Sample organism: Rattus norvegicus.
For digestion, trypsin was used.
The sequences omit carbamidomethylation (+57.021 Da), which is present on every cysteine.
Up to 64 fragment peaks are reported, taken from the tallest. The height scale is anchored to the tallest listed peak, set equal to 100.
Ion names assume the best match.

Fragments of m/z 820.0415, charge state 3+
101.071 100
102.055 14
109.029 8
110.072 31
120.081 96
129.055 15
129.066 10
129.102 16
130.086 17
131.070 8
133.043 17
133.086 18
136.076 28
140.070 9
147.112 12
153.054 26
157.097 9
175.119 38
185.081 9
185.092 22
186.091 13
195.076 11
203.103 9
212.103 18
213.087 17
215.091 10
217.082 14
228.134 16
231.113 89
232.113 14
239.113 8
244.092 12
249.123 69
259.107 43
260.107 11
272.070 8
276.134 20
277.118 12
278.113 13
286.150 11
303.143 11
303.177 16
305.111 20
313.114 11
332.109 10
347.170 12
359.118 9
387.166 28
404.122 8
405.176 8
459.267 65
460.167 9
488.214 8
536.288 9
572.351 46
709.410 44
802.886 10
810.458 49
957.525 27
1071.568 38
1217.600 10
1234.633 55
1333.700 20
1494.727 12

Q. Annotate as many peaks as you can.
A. 175.119 = y1 +R | 303.177 = y2 +Q | 459.267 = y4 +GV | 572.351 = y5 +L | 709.410 = y6 +H | 810.458 = y7 +T | 957.525 = y8 +F | 1071.568 = y9 +N | 536.288 = y9++ | 1234.633 = y10 +Y | 1333.700 = y11 +V | 277.118 = b2 +EF | 405.176 = b3 +Q | 286.150 = y2-NH3 | 1217.600 = y10-NH3 | 802.886 = y13-NH3++ | 259.107 = b2-H2O | 387.166 = b3-H2O | 488.214 = b4-H2O | 102.055 = a1 | 249.123 = a2 | 129.102 = int. GV-CO | 157.097 = int. GV | 185.092 = int. TT-H2O | 203.103 = int. TT | 217.082 = int. TD | 228.134 = int. VQ | 232.113 = int. CV-CO | 239.113 = int. TH | 244.092 = int. DQ | 260.107 = int. CV | 276.134 = int. FQ | 278.113 = int. YN | 332.109 = int. TDD | 359.118 = int. DDQ | 404.122 = int. DQC | 460.167 = int. TDDQ | 101.071 = imm. Q | 110.072 = imm. H | 120.081 = imm. F | 133.043 = imm. C(cam) | 136.076 = imm. Y

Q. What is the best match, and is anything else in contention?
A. EFQTTDDQCVYNFTHLGVQR
How sure: 0.99

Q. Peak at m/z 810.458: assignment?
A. The identity of the m/z 810.458 peak is y7: the last 7 residues (THLGVQR), charge 1+.

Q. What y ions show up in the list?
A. y1, y2, y4, y5, y6, y7, y8, y9, y10 and y11.

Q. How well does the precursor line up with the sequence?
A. The expected m/z is 820.0413, making the error +0.3 ppm.

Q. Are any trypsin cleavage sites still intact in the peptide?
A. The peptide contains none.